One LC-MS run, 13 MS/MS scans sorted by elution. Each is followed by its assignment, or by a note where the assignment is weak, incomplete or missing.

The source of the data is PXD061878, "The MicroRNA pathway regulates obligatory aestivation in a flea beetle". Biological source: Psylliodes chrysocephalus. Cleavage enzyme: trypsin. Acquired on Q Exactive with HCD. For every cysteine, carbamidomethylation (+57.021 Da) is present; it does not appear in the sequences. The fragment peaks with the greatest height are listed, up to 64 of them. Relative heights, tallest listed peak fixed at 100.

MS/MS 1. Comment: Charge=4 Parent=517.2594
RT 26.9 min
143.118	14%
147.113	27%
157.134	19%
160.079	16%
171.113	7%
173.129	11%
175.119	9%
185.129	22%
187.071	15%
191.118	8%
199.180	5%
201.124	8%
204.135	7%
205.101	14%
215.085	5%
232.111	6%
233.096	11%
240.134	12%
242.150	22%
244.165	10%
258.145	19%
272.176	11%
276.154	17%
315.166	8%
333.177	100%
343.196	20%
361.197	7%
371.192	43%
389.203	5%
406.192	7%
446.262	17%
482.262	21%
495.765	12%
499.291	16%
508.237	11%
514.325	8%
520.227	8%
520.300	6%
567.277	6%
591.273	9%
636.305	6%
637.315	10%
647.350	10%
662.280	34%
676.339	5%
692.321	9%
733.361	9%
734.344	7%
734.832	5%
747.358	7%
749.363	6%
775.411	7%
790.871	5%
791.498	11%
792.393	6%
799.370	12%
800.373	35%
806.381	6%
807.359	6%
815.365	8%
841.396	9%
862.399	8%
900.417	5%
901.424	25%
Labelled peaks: y1 147.113; a2 173.129; b2 201.124; y2 204.135; a3 244.165; y4 406.192; y6 591.273; y7 692.321; y15^2 790.871; y16^2 841.396
Sequence: ISAITLADHHDSITANSN(deam)GK
Reliability: good
Formula: C86H140N26O33; Calculated monoisotopic mass: 2065.0076 Da; Explained intensity: 12%; Protein match: Apolipophorin (PSYICH_LOCUS3168, A0A9P0CET2); Measured neutral mass: 2065.008 Da

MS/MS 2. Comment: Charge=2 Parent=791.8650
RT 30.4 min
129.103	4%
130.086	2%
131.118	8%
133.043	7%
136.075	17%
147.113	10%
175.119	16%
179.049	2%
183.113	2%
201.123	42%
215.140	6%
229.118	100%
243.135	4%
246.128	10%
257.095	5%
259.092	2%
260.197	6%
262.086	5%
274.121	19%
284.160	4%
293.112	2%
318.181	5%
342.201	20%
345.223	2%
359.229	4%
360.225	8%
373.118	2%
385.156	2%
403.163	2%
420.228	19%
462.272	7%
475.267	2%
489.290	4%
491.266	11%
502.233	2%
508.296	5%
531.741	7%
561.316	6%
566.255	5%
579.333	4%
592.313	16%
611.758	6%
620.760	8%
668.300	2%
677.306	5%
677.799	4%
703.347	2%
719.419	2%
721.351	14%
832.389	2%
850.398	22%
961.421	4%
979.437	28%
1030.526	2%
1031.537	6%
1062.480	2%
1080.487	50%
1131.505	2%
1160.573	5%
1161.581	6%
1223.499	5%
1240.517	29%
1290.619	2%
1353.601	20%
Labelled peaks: y1-H2O 129.103; y1-NH3 130.086; C(cam) immonium 133.043; y1 147.113; a2 201.123; internal EL-CO 215.140; b2 229.118; internal EL 243.135; internal LC-CO 246.128; internal EE 259.092; y2 260.197; internal CT 262.086; internal LC 274.121; b3 342.201; internal ELC-H2O 385.156; internal ELC 403.163; y3 420.228; y4 491.266; b4 502.233; y9-H2O^2 531.741; y5 592.313; y10-H2O^2 611.758; y10^2 620.760; y11-H2O^2 668.300; y11^2 677.306; y6-H2O 703.347; y6 721.351; y7-H2O 832.389; y7 850.398; y8-H2O 961.421; y8 979.437; y9-H2O 1062.480; y9 1080.487; y10-NH3 1223.499; y10 1240.517; y11 1353.601
Sequence: VELCTEEETACIK with an M+1 precursor
Reliability: firm
Formula: C64H108N16O26S2; Calculated monoisotopic mass: 1580.7062 Da; Explained intensity: 78%; Protein match: Aminopeptidase (PSYICH_LOCUS6241, A0A9P0CUU5); Measured neutral mass: 1581.715 Da (M+1 peak)

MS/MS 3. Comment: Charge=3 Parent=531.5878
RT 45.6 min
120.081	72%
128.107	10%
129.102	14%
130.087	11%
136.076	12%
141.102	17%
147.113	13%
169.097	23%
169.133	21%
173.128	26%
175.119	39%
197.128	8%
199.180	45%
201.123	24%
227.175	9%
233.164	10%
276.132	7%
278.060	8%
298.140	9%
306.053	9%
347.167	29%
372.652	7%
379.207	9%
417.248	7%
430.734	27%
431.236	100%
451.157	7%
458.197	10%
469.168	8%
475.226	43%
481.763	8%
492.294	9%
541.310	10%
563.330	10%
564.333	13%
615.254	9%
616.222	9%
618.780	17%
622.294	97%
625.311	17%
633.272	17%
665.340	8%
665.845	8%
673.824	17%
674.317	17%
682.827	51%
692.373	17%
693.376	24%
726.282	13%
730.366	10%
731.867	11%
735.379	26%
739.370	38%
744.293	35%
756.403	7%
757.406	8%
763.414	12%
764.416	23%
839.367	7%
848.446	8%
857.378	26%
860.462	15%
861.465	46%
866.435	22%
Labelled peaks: F immonium 120.081; y1 175.119; y3 347.167; b6^2 372.652; b4-H2O 451.157; y4-NH3 458.197; b4 469.168; y4 475.226; y5 622.294; b6-H2O 726.282; y6 735.379; b6 744.293; b7-H2O 839.367; b7 857.378
Sequence: ESHDFQLLFQGDR with an M+1 precursor
Reliability: firm
Formula: C70H102N20O23; Calculated monoisotopic mass: 1590.7427 Da; Explained intensity: 32%; Protein match: Ig-like domain-containing protein (PSYICH_LOCUS13317, A0A9P0D3B4); Measured neutral mass: 1591.742 Da (M+1 peak)

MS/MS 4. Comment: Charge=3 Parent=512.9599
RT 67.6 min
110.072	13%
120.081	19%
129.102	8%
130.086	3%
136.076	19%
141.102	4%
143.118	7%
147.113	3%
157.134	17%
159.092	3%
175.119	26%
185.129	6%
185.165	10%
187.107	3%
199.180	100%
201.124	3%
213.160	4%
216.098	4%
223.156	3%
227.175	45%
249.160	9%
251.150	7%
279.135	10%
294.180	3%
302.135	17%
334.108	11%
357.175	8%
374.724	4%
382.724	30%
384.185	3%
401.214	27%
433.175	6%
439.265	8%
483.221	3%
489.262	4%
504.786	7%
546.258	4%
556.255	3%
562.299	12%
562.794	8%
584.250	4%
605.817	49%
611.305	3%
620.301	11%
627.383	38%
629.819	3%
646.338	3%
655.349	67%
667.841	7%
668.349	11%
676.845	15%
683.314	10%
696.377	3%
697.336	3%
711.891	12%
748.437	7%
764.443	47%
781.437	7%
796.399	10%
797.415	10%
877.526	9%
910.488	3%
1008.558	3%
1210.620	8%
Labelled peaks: H immonium 110.072; y1 175.119; internal LV-CO 185.165; internal VS 187.107; a2 199.180; internal LV 213.160; internal LH-CO 223.156; b2 227.175; internal LH 251.150; internal VSD 302.135; internal SDM 334.108; y6^2 382.724; y3-NH3 384.185; y3 401.214; internal VSDM 433.175; y7^2 439.265; y8^2 504.786; y9^2 562.299; y10^2 605.817; y5 627.383; y11-H2O^2 646.338; y11^2 655.349; y12^2 711.891; y6 764.443; y7 877.526; y8 1008.558; y10 1210.620
Sequence: LLVSDMLHILPER with an M+1 precursor
Reliability: firm
Formula: C69H118N18O19S; Calculated monoisotopic mass: 1534.8541 Da; Explained intensity: 69%; Protein match: Ribosomal protein S6 kinase (PSYICH_LOCUS3779, A0A9P0G7B5); Measured neutral mass: 1535.858 Da (M+1 peak)

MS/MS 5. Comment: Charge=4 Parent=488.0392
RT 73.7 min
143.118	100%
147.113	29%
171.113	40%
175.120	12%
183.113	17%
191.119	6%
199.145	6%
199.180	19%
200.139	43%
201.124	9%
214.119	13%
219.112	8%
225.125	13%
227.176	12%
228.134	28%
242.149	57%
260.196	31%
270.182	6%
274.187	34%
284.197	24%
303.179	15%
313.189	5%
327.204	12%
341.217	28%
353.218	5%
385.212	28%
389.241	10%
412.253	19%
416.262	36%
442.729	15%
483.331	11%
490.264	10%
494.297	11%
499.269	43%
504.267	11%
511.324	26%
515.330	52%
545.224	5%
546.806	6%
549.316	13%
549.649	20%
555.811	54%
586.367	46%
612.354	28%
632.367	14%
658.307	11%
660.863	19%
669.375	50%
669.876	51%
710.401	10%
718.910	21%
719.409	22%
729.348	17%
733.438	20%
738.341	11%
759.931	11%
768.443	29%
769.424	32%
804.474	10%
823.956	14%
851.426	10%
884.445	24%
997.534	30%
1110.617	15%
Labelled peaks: a2 143.118; y1 147.113; b2 171.113; internal VV 199.145; internal LL-CO 199.180; internal QV-CO 200.139; internal VN 214.119; internal LL 227.176; internal QV 228.134; internal LQ 242.149; y2 260.196; b3 284.197; internal VVN 313.189; internal QVV 327.204; internal LQV 341.217; y6^2 385.212; y3 389.241; b4 412.253; y7^2 442.729; a5 483.331; y8-H2O^2 490.264; b5-NH3 494.297; y8^2 499.269; y4 504.267; b5 511.324; y9-H2O^2 546.806; y9^2 555.811; y10^2 612.354; y5 632.367; y11-NH3^2 660.863; y11^2 669.375; y11^2 isotope 669.876; y12-NH3^2 710.401; y12^2 718.910; y12^2 isotope 719.409; y13-NH3^2 759.931; y13^2 768.443; y6 769.424; y14-NH3^2 823.956; y7 884.445; y8 997.534; y9 1110.617
Sequence: GLLQVVNLLLDHKDELK with an M+2 precursor
Reliability: firm
Formula: C88H151N23O26; Calculated monoisotopic mass: 1946.1201 Da; Explained intensity: 74%; Protein match: 26S proteasome non-ATPase regulatory subunit 10 (PSYICH_LOCUS11088, A0A9P0D343); Measured neutral mass: 1948.128 Da (M+2 peak)

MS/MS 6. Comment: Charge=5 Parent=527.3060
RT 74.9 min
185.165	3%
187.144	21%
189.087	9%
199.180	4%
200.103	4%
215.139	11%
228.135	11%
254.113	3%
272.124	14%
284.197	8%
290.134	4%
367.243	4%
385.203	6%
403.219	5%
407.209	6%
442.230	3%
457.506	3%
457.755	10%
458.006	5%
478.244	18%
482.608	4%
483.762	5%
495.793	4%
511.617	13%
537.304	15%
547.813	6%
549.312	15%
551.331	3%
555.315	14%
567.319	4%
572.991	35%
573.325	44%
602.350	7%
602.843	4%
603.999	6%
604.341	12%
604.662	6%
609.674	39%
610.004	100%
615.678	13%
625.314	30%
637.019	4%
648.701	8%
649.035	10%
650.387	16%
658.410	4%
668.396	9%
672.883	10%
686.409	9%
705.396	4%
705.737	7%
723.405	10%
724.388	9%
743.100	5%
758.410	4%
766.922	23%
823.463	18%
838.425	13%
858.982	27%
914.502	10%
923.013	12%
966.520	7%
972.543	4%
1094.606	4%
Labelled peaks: internal TL-CO 187.144; b2 189.087; internal QA 200.103; internal TL 215.139; internal VQ 228.135; b3-H2O 272.124; internal LLG 284.197; b3 290.134; b4 403.219; y3 407.209; y4 478.244; y12^3 482.608; y8^2 483.762; y13^3 511.617; y9^2 547.813; y14^3 549.312; b6-H2O 555.315; y15^3 572.991; b6 573.325; y16^3 615.678; y5 625.314; y17^3 648.701; y17^3 isotope 649.035; a7 658.410; b7-H2O 668.396; y11^2 672.883; b7 686.409; y19^3 705.396; y19^3 isotope 705.737; y12^2 723.405; y6 724.388; y20^3 743.100; y13-NH3^2 758.410; y13^2 766.922; y14^2 823.463; y7 838.425; y15^2 858.982; y16-NH3^2 914.502; y16^2 923.013; y8 966.520; y17^2 972.543; y9 1094.606
Sequence: STTLLGLVQALSTHLKKNVFATMR with an M+3 precursor
Reliability: firm
Formula: C117H201N33O33S; Calculated monoisotopic mass: 2628.4785 Da; Explained intensity: 65%; Protein match: C-1-tetrahydrofolate synthase, cytoplasmic (PSYICH_LOCUS15104, A0A9P0GLG2); Measured neutral mass: 2631.494 Da (M+3 peak)

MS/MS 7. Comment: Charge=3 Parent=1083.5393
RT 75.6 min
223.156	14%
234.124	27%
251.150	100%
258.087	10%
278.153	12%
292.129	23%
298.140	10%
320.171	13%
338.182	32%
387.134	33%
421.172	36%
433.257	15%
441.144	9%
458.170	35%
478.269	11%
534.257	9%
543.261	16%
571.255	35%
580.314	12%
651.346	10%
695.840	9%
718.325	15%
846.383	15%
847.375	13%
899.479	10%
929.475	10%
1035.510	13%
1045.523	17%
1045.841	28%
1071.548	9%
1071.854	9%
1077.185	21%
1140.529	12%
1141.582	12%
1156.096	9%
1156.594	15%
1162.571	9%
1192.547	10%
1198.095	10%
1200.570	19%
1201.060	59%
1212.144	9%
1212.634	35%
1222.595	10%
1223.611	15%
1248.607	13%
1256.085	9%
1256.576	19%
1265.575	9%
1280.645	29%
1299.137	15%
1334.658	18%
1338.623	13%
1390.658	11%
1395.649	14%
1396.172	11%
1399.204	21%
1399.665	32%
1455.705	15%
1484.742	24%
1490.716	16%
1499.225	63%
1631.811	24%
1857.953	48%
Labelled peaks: a2 223.156; b2 251.150; b3-H2O 320.171; b3 338.182; b4-H2O 433.257; b5 580.314; b6 651.346; b14^2 695.840; y7 899.479; y17^2 929.475; precursor-H2O^3 1077.185; y22^2 1162.571; y23^2 1198.095; y10 1212.634; y24^2 1248.607; y25^2 1299.137; y26^2 1334.658; b14 1390.658; y27^2 1399.204; y28^2 1455.705; y29-NH3^2 1490.716; y29^2 1499.225; y17 1857.953
Sequence: IHSIEATTAANSGHPSSSSSIAEIMSVLFFR with an M+1 precursor
Reliability: good
Formula: C141H223N39O47S; Calculated monoisotopic mass: 3246.5979 Da; Explained intensity: 41%; Protein match: transketolase (PSYICH_LOCUS14143, A0A9P0DD90); Measured neutral mass: 3247.596 Da (M+1 peak)

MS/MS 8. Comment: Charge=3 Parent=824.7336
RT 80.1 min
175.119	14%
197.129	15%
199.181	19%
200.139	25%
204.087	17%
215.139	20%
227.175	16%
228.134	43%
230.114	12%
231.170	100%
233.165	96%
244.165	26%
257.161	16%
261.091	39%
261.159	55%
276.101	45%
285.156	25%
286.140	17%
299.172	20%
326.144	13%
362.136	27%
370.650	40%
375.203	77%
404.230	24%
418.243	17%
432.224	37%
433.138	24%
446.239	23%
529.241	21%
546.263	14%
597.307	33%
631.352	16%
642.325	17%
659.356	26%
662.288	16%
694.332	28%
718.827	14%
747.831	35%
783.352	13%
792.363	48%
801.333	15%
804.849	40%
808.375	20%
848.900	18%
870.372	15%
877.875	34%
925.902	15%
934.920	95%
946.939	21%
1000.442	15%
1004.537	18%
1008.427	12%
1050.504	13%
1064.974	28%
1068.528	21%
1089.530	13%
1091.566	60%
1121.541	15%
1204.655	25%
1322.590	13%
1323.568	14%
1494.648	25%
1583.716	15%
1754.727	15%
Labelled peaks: y2 231.170; a2 233.165; b2 261.159; internal IGD 286.140; b3 375.203; internal GDME 433.138; internal PSQMHL 694.332; b13-H2O^2 718.827; b14-H2O^2 783.352; b14^2 792.363; b15^2 848.900; b17^2 934.920; b18^2 1000.442; b19^2 1064.974; b9 1068.528; b14 1583.716
Sequence: FINPSQMHLPSDSEIGDMEIIV
Reliability: good
Formula: C108H170N26O36S2; Calculated monoisotopic mass: 2471.1712 Da; Explained intensity: 38%; Protein match: NADH dehydrogenase [ubiquinone] 1 beta subcomplex subunit 11, mitochondrial (PSYICH_LOCUS2101, A0A9P0CDV6); Measured neutral mass: 2471.179 Da; Peptide ends: one end was not made by the enzyme

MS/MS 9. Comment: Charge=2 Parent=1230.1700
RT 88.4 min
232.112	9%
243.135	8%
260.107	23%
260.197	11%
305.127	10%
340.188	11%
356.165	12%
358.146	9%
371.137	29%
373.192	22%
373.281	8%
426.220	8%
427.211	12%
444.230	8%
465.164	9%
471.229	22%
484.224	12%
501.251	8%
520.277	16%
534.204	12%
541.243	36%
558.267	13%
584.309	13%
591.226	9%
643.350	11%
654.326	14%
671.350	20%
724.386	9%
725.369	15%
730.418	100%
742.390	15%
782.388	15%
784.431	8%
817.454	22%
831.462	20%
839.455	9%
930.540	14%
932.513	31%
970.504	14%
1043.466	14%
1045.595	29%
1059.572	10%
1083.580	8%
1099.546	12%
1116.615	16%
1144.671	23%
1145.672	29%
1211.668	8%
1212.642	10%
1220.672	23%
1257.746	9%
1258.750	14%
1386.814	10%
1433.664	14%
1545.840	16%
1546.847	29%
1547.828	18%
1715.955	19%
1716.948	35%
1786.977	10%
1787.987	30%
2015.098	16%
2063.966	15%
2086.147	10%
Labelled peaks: a2 232.112; internal EL 243.135; b2 260.107; y2 260.197; b3-NH3 356.165; internal PME 358.146; b3 373.192; y3 373.281; b4-H2O 426.220; b4 444.230; internal PMEL 471.229; b5-NH3 484.224; b5 501.251; b6-NH3 541.243; b6 558.267; internal PMELL 584.309; b7-NH3 654.326; b7 671.350; b8-H2O 724.386; b8-NH3 725.369; y6 730.418; b8 742.390; b9-NH3 782.388; y7 831.462; y8 932.513; y9 1045.595; y10 1144.671; y10 isotope 1145.672; precursor-NH3^2 1220.672; y11 1257.746; y11 isotope 1258.750; y13 1545.840; y13 isotope 1546.847; y15 1715.955; y15 isotope 1716.948; y16 1786.977; y16 isotope 1787.987
Sequence: QMLAGGLAGLCQIVITTPMELLK with an M+2 precursor
Reliability: good
Lower-ranked matches: QMLAGGLAGLCQ(deam)IVITTPMELLK with an M+1 precursor - speculative
The extra dalton could be deamidation or an isotope peak.
Formula: C108H189N27O31S3; Calculated monoisotopic mass: 2456.3205 Da; Explained intensity: 68%; Protein match: Mitochondrial glutamate carrier 2 (PSYICH_LOCUS8794, A0A9P0GGW2); Measured neutral mass: 2458.325 Da (M+2 peak)

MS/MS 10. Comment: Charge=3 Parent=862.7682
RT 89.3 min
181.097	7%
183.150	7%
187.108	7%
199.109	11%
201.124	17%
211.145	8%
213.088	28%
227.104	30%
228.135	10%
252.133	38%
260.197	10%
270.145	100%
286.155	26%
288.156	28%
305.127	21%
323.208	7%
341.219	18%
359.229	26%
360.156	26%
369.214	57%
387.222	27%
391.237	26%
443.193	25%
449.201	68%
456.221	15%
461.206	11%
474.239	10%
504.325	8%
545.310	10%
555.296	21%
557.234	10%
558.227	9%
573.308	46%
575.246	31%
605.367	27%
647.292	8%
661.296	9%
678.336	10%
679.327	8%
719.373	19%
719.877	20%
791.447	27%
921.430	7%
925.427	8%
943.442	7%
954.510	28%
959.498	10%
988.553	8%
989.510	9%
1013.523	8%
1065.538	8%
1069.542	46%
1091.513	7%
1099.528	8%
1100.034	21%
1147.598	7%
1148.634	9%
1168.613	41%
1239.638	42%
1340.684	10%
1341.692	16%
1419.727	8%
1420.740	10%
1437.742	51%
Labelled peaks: internal PT-H2O 181.097; b2 187.108; internal PT 199.109; internal TV 201.124; internal PD 213.088; y2 260.197; b3-H2O 270.145; internal VW 286.155; b3 288.156; a4 359.229; internal PDF 360.156; b4-H2O 369.214; b4 387.222; y3 391.237; internal AVDY 449.201; internal PDFT 461.206; y4 504.325; a5 545.310; b5-H2O 555.296; b5 573.308; internal PDFTN 575.246; y5 605.367; y12^2 719.373; y12^2 isotope 719.877; y6 791.447; y7 954.510; y8 1069.542; y18^2 1099.528; y18^2 isotope 1100.034; y9 1168.613; y10 1239.638; y11 1340.684; y11 isotope 1341.692; y12-H2O 1419.727; y12-NH3 1420.740; y12 1437.742
Sequence: VSTVWPDFTNPTAVDYWTLMLK with an M+2 precursor
Reliability: firm
Formula: C122H178N26O34S; Calculated monoisotopic mass: 2583.2719 Da; Explained intensity: 74%; Protein match: P-type domain-containing protein (PSYICH_LOCUS518, A0A9P0G2X7); Measured neutral mass: 2585.283 Da (M+2 peak)

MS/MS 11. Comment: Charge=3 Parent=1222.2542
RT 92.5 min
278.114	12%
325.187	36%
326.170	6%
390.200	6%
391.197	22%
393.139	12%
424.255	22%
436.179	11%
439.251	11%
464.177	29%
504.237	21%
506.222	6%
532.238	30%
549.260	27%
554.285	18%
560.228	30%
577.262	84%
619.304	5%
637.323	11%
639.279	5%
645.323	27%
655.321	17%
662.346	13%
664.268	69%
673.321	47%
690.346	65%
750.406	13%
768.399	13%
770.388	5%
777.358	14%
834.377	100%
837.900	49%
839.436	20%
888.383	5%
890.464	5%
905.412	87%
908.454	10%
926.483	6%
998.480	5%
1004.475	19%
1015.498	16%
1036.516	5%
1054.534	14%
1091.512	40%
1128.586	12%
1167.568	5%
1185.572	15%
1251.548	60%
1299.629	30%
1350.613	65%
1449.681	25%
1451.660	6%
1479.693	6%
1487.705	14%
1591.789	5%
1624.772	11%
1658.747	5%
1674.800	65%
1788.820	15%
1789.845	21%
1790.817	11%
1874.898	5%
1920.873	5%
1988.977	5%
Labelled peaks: internal NY 278.114; internal PQV 325.187; internal IPD 326.170; y3 390.200; internal NYI 391.197; internal DNY 393.139; internal PQVV 424.255; internal IPDL 439.251; internal ADNY 464.177; y4 504.237; internal DNYI 506.222; internal PDLID 554.285; b5-NH3 560.228; b5 577.262; a6 662.346; y5 664.268; b6-NH3 673.321; b6 690.346; y6 777.358; y7 834.377; y15^2 837.900; y8-NH3 888.383; y8 905.412; b9-NH3 998.480; y9 1004.475; b9 1015.498; y10 1091.512; b10 1128.586; y11 1251.548; y12 1350.613; y13 1449.681; y27^2 1487.705; y15 1674.800; y16 1789.845; b17 1874.898; y17 1920.873
Sequence: IADNYIPDLIDTLASQMN(deam)PQVVCSVAGLCNNEK with an M+1 precursor
Reliability: tentative
Lower-ranked matches: IADNYIPDLIDTLASQMNPQVVCSVAGLCNNEK with an M+2 precursor - speculative; IADNYIPDLIDTLASQ(deam)MNPQVVCSVAGLCNNEK with an M+1 precursor - speculative
The extra dalton could be deamidation or an isotope peak.
Protein match: Pulmonary surfactant-associated protein B (PSYICH_LOCUS5570, A0A9P0CT77); Measured neutral mass: 3663.741 Da (M+1 peak)

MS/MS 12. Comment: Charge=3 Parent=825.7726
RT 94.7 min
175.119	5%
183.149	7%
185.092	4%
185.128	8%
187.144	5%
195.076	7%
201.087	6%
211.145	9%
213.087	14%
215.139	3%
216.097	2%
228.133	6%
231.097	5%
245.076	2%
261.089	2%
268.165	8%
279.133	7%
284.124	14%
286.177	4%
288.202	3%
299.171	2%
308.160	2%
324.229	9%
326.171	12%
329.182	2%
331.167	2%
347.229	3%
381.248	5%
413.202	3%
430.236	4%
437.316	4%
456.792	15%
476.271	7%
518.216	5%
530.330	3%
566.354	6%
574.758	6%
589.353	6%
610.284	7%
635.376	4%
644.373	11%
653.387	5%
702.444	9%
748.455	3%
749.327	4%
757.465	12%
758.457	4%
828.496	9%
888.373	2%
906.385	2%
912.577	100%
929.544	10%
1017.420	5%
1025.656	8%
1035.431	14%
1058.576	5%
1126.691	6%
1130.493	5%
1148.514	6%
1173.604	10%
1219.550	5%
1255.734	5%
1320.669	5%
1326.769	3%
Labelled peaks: internal IP-CO 183.149; internal LA 185.128; internal TL-CO 187.144; internal AE 201.087; internal IP 211.145; b2-H2O 213.087; internal TL 215.139; internal SQ 216.097; b2 231.097; internal ME 261.089; y5-H2O^2 286.177; internal IPL 324.229; b3-H2O 326.171; internal LSQ 329.182; y3 347.229; b4-H2O 413.202; y8^2 456.792; y4 476.271; internal PLLIE 566.354; y5 589.353; internal PLLIES 653.387; y6 702.444; b8-H2O 888.373; b8 906.385; y8 912.577; b9-H2O 1017.420; y9 1025.656; b9 1035.431; b10-H2O 1130.493; b10 1148.514; b11 1219.550
Sequence: ETLSQDTMELAETIPLLIESIK with an M+1 precursor
Reliability: firm
Formula: C108H184N24O39S; Calculated monoisotopic mass: 2473.2873 Da; Explained intensity: 61%; Protein match: Talin-2 (PSYICH_LOCUS14856, A0A9P0D632); Measured neutral mass: 2474.296 Da (M+1 peak)

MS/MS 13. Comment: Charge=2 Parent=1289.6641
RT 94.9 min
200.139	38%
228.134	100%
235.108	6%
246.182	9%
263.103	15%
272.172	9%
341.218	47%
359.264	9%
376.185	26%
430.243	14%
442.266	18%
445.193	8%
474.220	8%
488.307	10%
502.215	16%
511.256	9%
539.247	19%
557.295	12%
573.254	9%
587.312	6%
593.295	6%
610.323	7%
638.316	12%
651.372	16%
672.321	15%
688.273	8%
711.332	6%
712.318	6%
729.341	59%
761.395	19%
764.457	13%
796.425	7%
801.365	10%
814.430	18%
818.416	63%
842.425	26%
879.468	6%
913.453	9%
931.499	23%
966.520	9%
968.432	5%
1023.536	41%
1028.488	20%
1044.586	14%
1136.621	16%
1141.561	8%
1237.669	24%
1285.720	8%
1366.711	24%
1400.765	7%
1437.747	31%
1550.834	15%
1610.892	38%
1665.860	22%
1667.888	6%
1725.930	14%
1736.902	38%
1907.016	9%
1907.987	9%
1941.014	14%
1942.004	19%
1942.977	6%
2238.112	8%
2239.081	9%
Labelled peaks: a2 235.108; b2 263.103; y2 272.172; b3 376.185; y4 430.243; a4 511.256; b4 539.247; y5 593.295; a5 610.323; b5 638.316; y7 761.395; y8 818.416; y9 931.499; b8 968.432; y10 1044.586; y12 1285.720; y13 1400.765; y15 1610.892; y16 1725.930; y18 1941.014; y18 isotope 1942.004
Sequence: N(deam)FLYVSQDPIDQLLLGPAYGTPR
Reliability: firm
Formula: C119H180N28O36; Calculated monoisotopic mass: 2577.3115 Da; Explained intensity: 31%; Protein match: acetyl-CoA C-acyltransferase (PSYICH_LOCUS14316, A0A9P0DD85); Measured neutral mass: 2577.314 Da